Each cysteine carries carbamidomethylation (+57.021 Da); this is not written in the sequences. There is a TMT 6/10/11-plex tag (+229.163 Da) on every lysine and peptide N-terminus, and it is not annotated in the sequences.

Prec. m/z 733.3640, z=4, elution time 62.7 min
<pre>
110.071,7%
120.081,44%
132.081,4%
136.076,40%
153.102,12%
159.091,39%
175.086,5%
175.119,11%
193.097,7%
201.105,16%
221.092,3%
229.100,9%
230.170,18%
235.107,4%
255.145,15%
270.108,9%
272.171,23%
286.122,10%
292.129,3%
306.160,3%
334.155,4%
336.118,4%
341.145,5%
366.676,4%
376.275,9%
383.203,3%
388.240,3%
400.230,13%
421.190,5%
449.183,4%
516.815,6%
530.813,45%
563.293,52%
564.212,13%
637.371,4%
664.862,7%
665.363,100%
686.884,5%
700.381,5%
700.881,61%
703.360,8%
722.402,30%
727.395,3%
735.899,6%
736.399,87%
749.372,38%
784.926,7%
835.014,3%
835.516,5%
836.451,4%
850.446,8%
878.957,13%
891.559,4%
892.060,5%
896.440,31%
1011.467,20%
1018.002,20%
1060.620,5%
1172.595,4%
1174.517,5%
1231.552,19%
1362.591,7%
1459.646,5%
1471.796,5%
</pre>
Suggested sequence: GTWEKPGDAAPMGYDFWYQPR [near certain]
PTMs: only the fixed ones
Formula: C131[13C]8H194N30[15N]2O36S
Monoisotopic mass: 2929.4263 Da
Explained intensity: 86%
Backbone bonds with an ion: 16 of 20
Protein's organism: Mus musculus
Measured neutral mass: 2929.427 Da
Residues the ladder does not order: G1-T2, W3-E4, P6-D8
Interpreted peaks:
mz,ion
120.081,imm F
136.076,imm Y
159.091,imm W
175.119,y(1)
193.097,internal GY-CO
201.105,internal PM-CO
221.092,internal GY
229.100,internal PM
230.170,cleaved tag
255.145,y(2)-NH3
270.108,internal PGD
272.171,y(2)
286.122,internal PMG
292.129,internal YQ
306.160,internal FW-CO
334.155,internal FW
336.118,internal GYD
341.145,internal PGDA
366.676,y(5)-NH3²⁺
383.203,y(3)-NH3
388.240,b(2)
400.230,y(3)
449.183,internal DFW
530.813,b(5)²⁺
563.293,y(4)
564.212,internal PMGYD
665.363,b(8)²⁺
700.881,b(9)²⁺
703.360,b(4)
727.395,b(10)-H2O²⁺
736.399,b(10)²⁺
749.372,y(5)
784.926,b(11)²⁺
850.446,b(12)²⁺
878.957,b(13)²⁺
896.440,y(6)
1011.467,y(7)
1018.002,b(15)²⁺
1060.620,b(5)
1231.552,y(9)
1362.591,y(10)
1459.646,y(11)
1471.796,b(10)

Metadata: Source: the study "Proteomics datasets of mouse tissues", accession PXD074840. Organism of origin: Mus musculus. The sample: strain: C57BL/6N; sex: male and female mixed in TMT set. Enzymatic digestion was performed using trypsin. Mass spectrometer Orbitrap Exploris 240, fragmentation HCD.